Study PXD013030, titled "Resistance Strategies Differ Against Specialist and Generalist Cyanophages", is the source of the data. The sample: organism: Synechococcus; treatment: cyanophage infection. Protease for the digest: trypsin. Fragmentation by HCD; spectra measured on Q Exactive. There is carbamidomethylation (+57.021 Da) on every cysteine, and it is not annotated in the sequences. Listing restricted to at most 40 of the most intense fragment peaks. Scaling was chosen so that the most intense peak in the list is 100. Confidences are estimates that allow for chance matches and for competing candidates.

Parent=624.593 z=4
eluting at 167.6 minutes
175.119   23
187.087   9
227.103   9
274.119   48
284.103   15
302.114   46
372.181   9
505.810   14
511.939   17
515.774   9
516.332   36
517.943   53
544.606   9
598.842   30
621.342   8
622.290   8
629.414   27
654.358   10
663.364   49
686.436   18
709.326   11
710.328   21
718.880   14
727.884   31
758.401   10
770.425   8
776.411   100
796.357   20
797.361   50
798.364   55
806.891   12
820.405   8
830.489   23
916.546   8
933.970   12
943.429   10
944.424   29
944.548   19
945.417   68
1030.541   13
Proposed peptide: RFVLIGSGNPEEGELRPQLLDR (0.90)
Mods: none | Molecular formula: C109H179N33O34 | Matched intensity: 46% | Backbone bonds with an ion: 10 of 21 | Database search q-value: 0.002 | Residues whose order the peaks leave open: R1-L4, S7-G8, G13-E14, L15-D21
Fragment assignments:
  175.119 y1
  227.103 int. PE
  505.810 y8++
  516.332 b4
  517.943 y13+++
  598.842 y10++
  629.414 b5
  654.358 y11-H2O++
  663.364 y11++
  686.436 b6
  718.880 y12-H2O++
  727.884 y12++
  776.411 y13++
  830.489 b8
  933.970 y17++